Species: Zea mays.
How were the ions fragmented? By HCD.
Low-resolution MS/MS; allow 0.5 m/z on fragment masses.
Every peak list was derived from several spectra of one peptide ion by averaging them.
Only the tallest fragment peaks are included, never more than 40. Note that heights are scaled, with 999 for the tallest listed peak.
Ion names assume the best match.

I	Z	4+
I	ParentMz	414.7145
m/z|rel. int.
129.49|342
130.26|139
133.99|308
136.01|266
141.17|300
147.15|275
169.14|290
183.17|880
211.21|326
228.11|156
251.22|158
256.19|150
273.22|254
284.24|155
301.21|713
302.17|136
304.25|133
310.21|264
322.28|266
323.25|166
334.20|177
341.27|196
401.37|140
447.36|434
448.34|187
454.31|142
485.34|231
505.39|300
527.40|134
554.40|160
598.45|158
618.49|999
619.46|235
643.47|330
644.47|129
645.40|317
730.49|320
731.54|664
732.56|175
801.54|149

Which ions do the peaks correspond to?
147.15: y1 +K
310.21: y2 +Y
447.36: y3 +H
643.47: y5 +PV
322.28: y5 2+
730.49: y6 +S
801.54: y7 +A
401.37: y7 2+
527.40: b4
598.45: b5 +A
644.47: y5 iso1

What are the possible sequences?
1. IYHLAC(cam)PASPVHYK, probability 0.99

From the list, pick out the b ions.
b4 and b5.

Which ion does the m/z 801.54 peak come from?
The identity of the m/z 801.54 peak is y7: the last 7 residues (ASPVHYK), charge 1+.

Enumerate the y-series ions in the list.
y1, y2, y3, y5, y6 and y7.